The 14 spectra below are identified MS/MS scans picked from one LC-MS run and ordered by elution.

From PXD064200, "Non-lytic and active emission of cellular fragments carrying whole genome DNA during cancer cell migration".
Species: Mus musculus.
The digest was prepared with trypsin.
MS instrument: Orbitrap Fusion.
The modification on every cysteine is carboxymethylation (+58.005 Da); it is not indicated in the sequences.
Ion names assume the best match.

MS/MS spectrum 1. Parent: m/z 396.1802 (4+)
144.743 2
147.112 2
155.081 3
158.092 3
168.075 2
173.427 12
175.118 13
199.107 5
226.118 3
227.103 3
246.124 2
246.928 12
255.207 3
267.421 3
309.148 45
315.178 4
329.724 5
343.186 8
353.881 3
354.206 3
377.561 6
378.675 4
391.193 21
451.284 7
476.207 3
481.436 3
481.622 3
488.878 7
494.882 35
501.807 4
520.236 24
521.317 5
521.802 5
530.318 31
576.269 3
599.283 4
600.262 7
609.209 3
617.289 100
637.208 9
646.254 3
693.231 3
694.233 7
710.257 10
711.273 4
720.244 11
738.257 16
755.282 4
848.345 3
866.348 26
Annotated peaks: 175.118 y1, 391.193 y3, 520.236 y4, 617.289 y5, 309.148 y5++, 494.882 y12+++, 158.092 y1-NH3, 599.283 y5-H2O, 600.262 y5-NH3, 199.107 int PE-CO, 227.103 int PE, 315.178 int GTR
Match: VGTRCCTKPESER - 90%
Formula: C61H104N20O25S2
Mass error: -0.4 ppm
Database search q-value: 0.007
Measured neutral mass: 1580.692 Da
Residues the ladder does not order: G2-K8, S11-E12

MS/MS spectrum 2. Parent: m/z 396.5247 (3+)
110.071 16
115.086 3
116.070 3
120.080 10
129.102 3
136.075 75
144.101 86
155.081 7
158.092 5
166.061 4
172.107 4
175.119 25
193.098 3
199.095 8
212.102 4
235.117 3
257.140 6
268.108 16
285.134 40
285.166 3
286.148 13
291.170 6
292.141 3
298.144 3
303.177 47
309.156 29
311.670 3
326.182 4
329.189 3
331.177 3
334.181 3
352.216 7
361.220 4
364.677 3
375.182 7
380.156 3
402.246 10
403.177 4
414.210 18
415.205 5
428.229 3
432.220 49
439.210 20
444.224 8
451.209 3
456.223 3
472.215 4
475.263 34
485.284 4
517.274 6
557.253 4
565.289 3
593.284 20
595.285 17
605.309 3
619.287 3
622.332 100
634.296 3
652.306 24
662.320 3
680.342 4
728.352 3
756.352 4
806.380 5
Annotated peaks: 175.119 y1, 303.177 y2, 432.220 y3, 595.285 y4, 298.144 y4++, 652.306 y5, 375.182 y6++, 806.380 y7, 285.134 b2, 439.210 b4, 593.284 b6, 756.352 b7, 158.092 y1-NH3, 285.166 y2-H2O, 286.148 y2-NH3, 414.210 y3-H2O, 634.296 y5-H2O, 257.140 a2, 565.289 a6, 728.352 a7, 155.081 int PG, 212.102 int GPG, 235.117 int HP, 292.141 int HPG, 309.156 int PGPG, 110.071 imm H, 120.080 imm F, 136.075 imm Y
Match: FHPGPGYEQR - 99%
Formula: C54H74N16O15
Mass error: +0.3 ppm
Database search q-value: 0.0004
Measured neutral mass: 1186.552 Da
Residues the ladder does not order: F1-H2

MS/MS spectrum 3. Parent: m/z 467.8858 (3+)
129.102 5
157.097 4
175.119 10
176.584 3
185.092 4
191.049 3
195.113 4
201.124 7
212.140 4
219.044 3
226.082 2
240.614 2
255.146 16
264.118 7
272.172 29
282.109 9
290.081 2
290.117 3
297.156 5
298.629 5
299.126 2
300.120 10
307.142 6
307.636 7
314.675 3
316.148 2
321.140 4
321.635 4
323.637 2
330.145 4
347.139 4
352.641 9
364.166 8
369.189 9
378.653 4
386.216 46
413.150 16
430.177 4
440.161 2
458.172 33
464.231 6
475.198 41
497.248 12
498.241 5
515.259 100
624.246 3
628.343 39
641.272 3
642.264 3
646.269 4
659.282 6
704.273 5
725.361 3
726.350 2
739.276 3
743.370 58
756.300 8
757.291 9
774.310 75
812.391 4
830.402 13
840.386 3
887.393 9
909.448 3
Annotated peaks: 175.119 y1, 272.172 y2, 386.216 y3, 515.259 y4, 628.343 y5, 314.675 y5++, 743.370 y6, 830.402 y7, 464.231 y8++, 347.139 b3, 475.198 b4, 659.282 b6, 330.145 b6++, 774.310 b7, 887.393 b8, 255.146 y2-NH3, 369.189 y3-NH3, 497.248 y4-H2O, 725.361 y6-H2O, 726.350 y6-NH3, 812.391 y7-H2O, 909.448 y8-H2O, 458.172 b4-NH3, 641.272 b6-H2O, 321.140 b6-H2O++, 321.635 b6-NH3++, 756.300 b7-H2O, 757.291 b7-NH3, 378.653 b7-H2O++, 157.097 int PS-CO, 185.092 int PS, 191.049 int GC-CO, 219.044 int GC, 282.109 int PSD-H2O, 290.081 int CQ, 300.120 int PSD, 316.148 int SDI
Match: KGCQPSDIENPR - 99%
Formula: C56H92N18O22S
Mass error: +0.1 ppm
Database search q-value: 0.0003
Measured neutral mass: 1400.636 Da
Residues the ladder does not order: K1-C3

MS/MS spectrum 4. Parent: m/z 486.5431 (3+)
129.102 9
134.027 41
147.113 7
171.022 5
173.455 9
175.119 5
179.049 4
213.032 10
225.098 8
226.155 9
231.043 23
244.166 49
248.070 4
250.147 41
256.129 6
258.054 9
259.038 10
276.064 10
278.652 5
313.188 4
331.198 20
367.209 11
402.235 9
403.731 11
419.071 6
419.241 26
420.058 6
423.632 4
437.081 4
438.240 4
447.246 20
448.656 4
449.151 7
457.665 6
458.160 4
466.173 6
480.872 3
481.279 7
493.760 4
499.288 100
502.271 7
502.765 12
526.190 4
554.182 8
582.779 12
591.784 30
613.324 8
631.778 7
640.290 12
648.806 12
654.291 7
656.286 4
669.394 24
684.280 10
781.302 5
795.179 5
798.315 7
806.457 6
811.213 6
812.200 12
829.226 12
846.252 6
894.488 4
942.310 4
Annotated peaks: 147.113 y1, 244.166 y2, 331.198 y3, 402.235 y4, 499.288 y5, 250.147 y5++, 669.394 y7, 806.457 y8, 403.731 y8++, 447.246 y9++, 591.784 y11++, 648.806 y12++, 276.064 b2, 437.081 b3, 846.252 b7, 423.632 b7++, 129.102 y1-H2O, 226.155 y2-H2O, 313.188 y3-H2O, 481.279 y5-H2O, 438.240 y9-H2O++, 502.271 y10-H2O++, 502.765 y10-NH3++, 582.779 y11-H2O++, 640.290 y12-NH3++, 258.054 b2-H2O, 259.038 b2-NH3, 419.071 b3-H2O, 420.058 b3-NH3, 829.226 b7-NH3, 942.310 b8-NH3, 134.027 a1, 248.070 a2, 480.872 parent-NH3+++, 225.098 int SH, 256.129 int PAS
Match: CNCQSHGIPASPK - 99%
Formula: C58H92N18O22S2
Mass error: -0.0 ppm
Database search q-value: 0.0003
Measured neutral mass: 1456.607 Da
Residues the ladder does not order: none

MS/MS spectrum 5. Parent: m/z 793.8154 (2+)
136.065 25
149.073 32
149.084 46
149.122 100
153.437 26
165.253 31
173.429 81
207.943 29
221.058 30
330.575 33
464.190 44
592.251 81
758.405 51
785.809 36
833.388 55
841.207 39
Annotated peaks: 464.190 y3, 592.251 y4, 833.388 y6, 221.058 a2
Match: CSGTEM(+15.99)ALQQCQR - 90%
Formula: C59H99N19O26S3
Mass error: -0.5 ppm
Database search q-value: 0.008
Measured neutral mass: 1585.616 Da
Residues the ladder does not order: C1-A7, L8-Q9, C11-R13

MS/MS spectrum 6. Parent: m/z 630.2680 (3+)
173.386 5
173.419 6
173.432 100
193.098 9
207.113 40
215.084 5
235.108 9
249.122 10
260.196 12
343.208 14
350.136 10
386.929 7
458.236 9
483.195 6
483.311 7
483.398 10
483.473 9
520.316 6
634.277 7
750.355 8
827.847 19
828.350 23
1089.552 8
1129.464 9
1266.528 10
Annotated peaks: 260.196 y2, 1129.464 y9, 1266.528 y10, 827.847 y14++, 235.108 b2, 350.136 b3, 483.195 y8-NH3++, 207.113 a2, 828.350 y14++ 13C
Match: AYDATTHFETTCDDIK - 90%
Formula: C80H117N19O32S
Mass error: -0.6 ppm
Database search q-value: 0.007
Measured neutral mass: 1887.782 Da
Residues the ladder does not order: A1-Y2, A4-T6, F8-D14, I15-K16

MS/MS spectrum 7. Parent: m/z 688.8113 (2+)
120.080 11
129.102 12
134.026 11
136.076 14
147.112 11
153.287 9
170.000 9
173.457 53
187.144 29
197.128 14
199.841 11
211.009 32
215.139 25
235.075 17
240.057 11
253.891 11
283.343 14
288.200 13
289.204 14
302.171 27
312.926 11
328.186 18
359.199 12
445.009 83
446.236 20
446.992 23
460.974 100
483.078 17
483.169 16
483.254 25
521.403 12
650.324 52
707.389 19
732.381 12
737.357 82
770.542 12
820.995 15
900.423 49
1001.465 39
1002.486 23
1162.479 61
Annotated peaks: 359.199 y3, 446.236 y4, 650.324 y6, 737.357 y7, 900.423 y8, 1001.465 y9, 1162.479 y10, 215.139 b2, 197.128 b2-H2O, 187.144 a2, 120.080 imm F, 136.076 imm Y
Match: LTCTYSGFSSPR - 99%
Formula: C59H89N15O21S
Mass error: +0.2 ppm
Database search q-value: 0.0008
Measured neutral mass: 1375.608 Da
Residues the ladder does not order: L1-T2, G7-F8, S10-R12

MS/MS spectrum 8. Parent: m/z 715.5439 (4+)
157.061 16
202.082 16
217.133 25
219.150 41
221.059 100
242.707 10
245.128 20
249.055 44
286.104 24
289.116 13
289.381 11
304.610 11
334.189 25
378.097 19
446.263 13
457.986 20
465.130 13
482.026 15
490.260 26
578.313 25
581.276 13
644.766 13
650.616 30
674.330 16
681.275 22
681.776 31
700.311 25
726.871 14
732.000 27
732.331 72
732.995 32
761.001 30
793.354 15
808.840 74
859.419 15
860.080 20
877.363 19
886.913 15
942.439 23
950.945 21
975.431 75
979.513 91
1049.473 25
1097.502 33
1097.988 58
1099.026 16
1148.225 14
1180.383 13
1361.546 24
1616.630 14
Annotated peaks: 446.263 y4, 1361.546 y11, 681.275 y11++, 1616.630 y14, 808.840 y14++, 877.363 y15++, 975.431 y17++, 650.616 y17+++, 1097.502 y19++, 732.000 y19+++, 761.001 y20+++, 249.055 b2, 378.097 b3, 465.130 b4, 221.059 a2, 289.116 int SNS, 334.189 int PVH, 578.313 int PFPVH, 681.776 y11++ 13C
Match: SCESNSPFPVHPGTPECCTHEGLEK - 90%
Formula: C118H175N31O46S3
Mass error: -0.2 ppm
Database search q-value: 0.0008
Measured neutral mass: 2858.146 Da
Residues the ladder does not order: S1-C2, P7-F8, P9-V10, P12-T14, P15-E21, G22-K25

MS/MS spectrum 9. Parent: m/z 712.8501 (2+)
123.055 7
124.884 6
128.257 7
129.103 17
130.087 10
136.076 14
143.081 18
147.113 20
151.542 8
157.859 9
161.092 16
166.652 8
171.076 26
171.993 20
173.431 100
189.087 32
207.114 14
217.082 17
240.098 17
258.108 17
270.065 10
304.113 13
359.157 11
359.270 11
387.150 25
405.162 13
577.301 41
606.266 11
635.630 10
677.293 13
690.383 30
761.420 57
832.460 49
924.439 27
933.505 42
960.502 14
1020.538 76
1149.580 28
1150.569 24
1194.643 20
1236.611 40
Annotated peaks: 147.113 y1, 577.301 y5, 690.383 y6, 761.420 y7, 832.460 y8, 933.505 y9, 1020.538 y10, 1149.580 y11, 1236.611 y12, 189.087 b2, 405.162 b4, 129.103 y1-H2O, 130.087 y1-NH3, 171.076 b2-H2O, 258.108 b3-H2O, 387.150 b4-H2O, 161.092 a2, 143.081 int AA, 217.082 int SE, 304.113 int SES
Match: STSESTAALGCLVK - 99%
Formula: C58H101N15O24S
Mass error: -0.6 ppm
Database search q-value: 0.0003
Measured neutral mass: 1423.686 Da
Residues the ladder does not order: S1-T2, G10-V13

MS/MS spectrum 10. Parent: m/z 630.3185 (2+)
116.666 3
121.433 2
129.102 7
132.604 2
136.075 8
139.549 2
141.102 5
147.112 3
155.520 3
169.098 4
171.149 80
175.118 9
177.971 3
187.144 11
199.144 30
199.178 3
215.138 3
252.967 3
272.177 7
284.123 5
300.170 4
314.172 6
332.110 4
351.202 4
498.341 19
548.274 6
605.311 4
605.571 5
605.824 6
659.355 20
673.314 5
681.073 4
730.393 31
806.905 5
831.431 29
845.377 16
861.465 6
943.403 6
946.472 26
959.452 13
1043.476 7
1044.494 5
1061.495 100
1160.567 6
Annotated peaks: 175.118 y1, 498.341 y4, 659.355 y5, 730.393 y6, 831.431 y7, 946.472 y8, 1061.495 y9, 1160.567 y10, 199.144 b2, 314.172 b3, 1043.476 y9-H2O, 171.149 a2, 332.110 int DDT
Match: VVDDTACPLLR - 99%
Formula: C53H90N14O19S
Mass error: -0.2 ppm
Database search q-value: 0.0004
Measured neutral mass: 1258.622 Da
Residues the ladder does not order: P8-L10

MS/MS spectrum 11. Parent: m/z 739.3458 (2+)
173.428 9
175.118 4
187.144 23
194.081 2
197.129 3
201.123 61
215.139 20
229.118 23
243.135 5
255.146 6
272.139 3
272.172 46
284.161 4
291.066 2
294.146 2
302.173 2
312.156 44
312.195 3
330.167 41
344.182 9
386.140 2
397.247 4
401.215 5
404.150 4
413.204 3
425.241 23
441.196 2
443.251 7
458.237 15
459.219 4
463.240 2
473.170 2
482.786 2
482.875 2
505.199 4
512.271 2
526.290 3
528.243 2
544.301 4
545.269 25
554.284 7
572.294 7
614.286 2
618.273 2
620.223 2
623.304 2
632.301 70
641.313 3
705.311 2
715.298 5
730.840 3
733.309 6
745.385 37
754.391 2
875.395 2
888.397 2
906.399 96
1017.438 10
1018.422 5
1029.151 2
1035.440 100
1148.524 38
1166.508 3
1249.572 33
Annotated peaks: 175.118 y1, 272.172 y2, 401.215 y3, 458.237 y4, 545.269 y5, 632.301 y6, 745.385 y7, 906.399 y8, 1035.440 y9, 1148.524 y10, 1249.572 y11, 229.118 b2, 330.167 b3, 443.251 b4, 572.294 b5, 733.309 b6, 255.146 y2-NH3, 528.243 y5-NH3, 614.286 y6-H2O, 888.397 y8-H2O, 1017.438 y9-H2O, 1018.422 y9-NH3, 312.156 b3-H2O, 425.241 b4-H2O, 554.284 b5-H2O, 715.298 b6-H2O, 201.123 a2, 302.173 a3, 544.301 a5, 705.311 a6, 730.840 parent-NH3++, 187.144 int IT-CO, 197.129 int IT-H2O, 215.139 int IT, 243.135 int LE, 291.066 int EC, 344.182 int TLE, 386.140 int LEC-H2O, 404.150 int LEC, 505.199 int TLEC
Match: DITLECISSGEPR - 99%
Formula: C60H100N16O25S
Mass error: +0.3 ppm
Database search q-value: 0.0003
Measured neutral mass: 1476.677 Da
Residues the ladder does not order: D1-I2

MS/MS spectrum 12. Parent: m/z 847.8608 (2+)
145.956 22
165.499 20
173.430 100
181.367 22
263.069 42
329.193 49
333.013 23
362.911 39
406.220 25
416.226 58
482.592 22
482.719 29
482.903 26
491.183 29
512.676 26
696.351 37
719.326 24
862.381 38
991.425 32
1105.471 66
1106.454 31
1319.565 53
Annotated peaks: 329.193 y3, 416.226 y4, 862.381 y7, 991.425 y8, 1105.471 y9, 1319.565 y11, 263.069 b2, 491.183 b4
Match: TCIDVNECWVSPGR - 99%
Formula: C70H107N19O26S2
Mass error: -0.3 ppm
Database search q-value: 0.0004
Measured neutral mass: 1693.707 Da
Residues the ladder does not order: T1-C2, C8-V10, P12-R14

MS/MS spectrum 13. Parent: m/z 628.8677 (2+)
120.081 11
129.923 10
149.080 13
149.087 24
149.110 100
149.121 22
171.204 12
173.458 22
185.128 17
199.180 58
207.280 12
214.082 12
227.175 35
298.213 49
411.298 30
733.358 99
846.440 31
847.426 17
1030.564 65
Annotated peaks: 733.358 y6, 846.440 y7, 1030.564 y9, 227.175 b2, 298.213 b3, 411.298 b4, 199.180 a2, 185.128 int LA
Match: LLALLPLSCQK - 90%
Formula: C57H101N13O16S
Mass error: -0.1 ppm
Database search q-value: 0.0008
Measured neutral mass: 1255.721 Da
Residues the ladder does not order: P6-K11

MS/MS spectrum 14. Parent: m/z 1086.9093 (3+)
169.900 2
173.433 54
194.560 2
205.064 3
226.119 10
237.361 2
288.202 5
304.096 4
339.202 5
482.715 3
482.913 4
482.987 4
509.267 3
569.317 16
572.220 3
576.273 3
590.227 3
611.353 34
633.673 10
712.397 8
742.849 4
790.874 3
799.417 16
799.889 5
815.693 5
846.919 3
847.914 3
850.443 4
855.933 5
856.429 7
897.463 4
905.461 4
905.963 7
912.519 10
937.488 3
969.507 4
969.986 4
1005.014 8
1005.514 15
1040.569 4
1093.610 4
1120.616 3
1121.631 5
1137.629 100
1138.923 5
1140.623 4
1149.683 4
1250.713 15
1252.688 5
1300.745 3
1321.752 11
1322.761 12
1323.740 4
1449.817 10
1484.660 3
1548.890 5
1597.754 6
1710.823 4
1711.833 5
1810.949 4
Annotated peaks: 288.202 y2, 611.353 y5, 712.397 y6, 799.417 y7, 912.519 y8, 1040.569 y9, 1137.629 y10, 569.317 y10++, 1250.713 y11, 1321.752 y12, 1449.817 y13, 1548.890 y14, 304.096 b3, 590.227 b6, 1484.660 b15, 742.849 b15++, 1597.754 b16, 1710.823 b17, 855.933 b17++, 905.461 b18++, 969.507 b19++, 1005.014 b20++, 1120.616 y10-NH3, 572.220 b6-H2O, 790.874 b16-NH3++, 846.919 b17-H2O++, 205.064 a2, 226.119 int PQ, 339.202 int LPQ, 856.429 b17++ 13C, 905.963 b18++ 13C, 1005.514 b20++ 13C, 1322.761 y12 13C, 1711.833 b17 13C
Match: CAATNAAGTTQSHVLLLVQALPQISTPPEIR - 99%
Formula: C141H236N40O46S
Mass error: -0.5 ppm
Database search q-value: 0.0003
Measured neutral mass: 3257.706 Da
Residues the ladder does not order: C1-A3, T4-A6, A7-L15, P27-E29, I30-R31